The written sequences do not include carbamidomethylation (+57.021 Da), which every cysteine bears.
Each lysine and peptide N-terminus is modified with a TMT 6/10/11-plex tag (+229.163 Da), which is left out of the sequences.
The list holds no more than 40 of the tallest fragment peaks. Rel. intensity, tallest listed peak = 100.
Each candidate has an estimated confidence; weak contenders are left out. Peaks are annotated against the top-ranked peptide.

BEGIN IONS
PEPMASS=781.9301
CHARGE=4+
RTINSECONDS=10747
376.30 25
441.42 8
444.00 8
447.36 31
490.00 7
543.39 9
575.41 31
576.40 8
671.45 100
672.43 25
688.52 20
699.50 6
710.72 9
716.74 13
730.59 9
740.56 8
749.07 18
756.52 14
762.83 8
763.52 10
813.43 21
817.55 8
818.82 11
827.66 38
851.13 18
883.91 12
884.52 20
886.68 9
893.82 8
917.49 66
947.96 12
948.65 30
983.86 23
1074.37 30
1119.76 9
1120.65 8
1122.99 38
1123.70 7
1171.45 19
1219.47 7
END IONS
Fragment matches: {"376.30": "y1", "441.42": "b6^2+", "447.36": "y2", "490.00": "b7^2+", "543.39": "b3", "575.41": "y3", "576.40": "y3 isotope", "671.45": "b4", "672.43": "b4 isotope", "688.52": "y4", "716.74": "y18^3+", "749.07": "y19^3+", "756.52": "a5", "817.55": "y5", "818.82": "y21^3+", "1074.37": "y18^2+", "1122.99": "y19^2+", "1171.45": "y20^2+"}
Possible peptides:
1. AELQLPPPPPPGHYGAWAAQELQAK, probability 99%
PTMs: only the fixed ones; Elemental formula: C140[13C]8H224N34[15N]2O38; Calculated monoisotopic mass: 3123.6911 Da; Precursor mass error: +0.1 ppm; Cleavages seen: 10 of 24; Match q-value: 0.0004; Protein match: Splicing factor 3B subunit 2 (SF3B2, Q13435); Residues: 11-35; Taxon: Homo sapiens; Precursor neutral mass: 3123.691 Da

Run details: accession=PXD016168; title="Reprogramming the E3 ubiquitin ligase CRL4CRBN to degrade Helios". Taxon: Homo sapiens. Protease: trypsin. Run on Orbitrap Fusion Lumos, fragmented with CID. MS2 resolution: low (0.5 m/z tolerance).